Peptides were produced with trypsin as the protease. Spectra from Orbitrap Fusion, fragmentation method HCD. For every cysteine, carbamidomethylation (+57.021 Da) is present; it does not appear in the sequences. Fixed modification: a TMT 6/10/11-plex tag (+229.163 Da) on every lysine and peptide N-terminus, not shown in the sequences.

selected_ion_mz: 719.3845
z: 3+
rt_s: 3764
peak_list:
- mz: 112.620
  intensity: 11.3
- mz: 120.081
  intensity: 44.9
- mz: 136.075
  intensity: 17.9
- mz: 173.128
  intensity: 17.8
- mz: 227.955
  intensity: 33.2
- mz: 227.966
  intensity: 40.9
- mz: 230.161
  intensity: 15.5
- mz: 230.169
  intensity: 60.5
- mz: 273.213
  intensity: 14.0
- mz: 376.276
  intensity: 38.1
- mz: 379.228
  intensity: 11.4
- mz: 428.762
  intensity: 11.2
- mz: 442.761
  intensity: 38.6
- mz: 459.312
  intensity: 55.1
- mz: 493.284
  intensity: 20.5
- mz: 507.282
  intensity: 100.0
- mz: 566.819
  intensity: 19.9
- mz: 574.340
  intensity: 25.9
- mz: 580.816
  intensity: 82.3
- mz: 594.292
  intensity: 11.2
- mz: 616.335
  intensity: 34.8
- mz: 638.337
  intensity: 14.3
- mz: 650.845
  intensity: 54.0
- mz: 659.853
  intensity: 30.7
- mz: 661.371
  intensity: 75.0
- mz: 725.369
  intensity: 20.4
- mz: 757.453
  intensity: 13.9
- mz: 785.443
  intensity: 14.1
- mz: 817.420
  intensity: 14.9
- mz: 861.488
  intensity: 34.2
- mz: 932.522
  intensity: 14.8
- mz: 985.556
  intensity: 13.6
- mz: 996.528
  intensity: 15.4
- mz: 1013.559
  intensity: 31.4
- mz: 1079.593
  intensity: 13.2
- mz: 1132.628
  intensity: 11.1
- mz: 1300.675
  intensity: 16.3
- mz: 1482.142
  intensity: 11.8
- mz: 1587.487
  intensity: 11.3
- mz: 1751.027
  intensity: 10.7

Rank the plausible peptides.
RNEGVVEFASLSDM[+15.9949]K
How sure: near certain, 99%

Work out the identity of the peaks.
120.08 F immonium, 230.17 intact tag, 376.28 y1, 442.76 b6(2+), 459.31 y2-CH4SO, 507.28 b7(2+), 574.34 y3-CH4SO, 580.82 b8(2+), 616.34 b9(2+), 638.34 y3, 650.85 b10-H2O(2+), 659.85 b10(2+), 661.37 y4-CH4SO, 725.37 y4, 757.45 a5, 785.44 b5, 817.42 b13(2+), 861.49 y6-CH4SO, 932.52 y7-CH4SO, 985.56 a7, 996.53 y7, 1013.56 b7, 1079.59 y8-CH4SO, 1300.68 b10-H2O

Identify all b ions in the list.
b5, b6, b7, b8, b9, b10 and b13.

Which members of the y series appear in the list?
y1, y3, y4 and y7.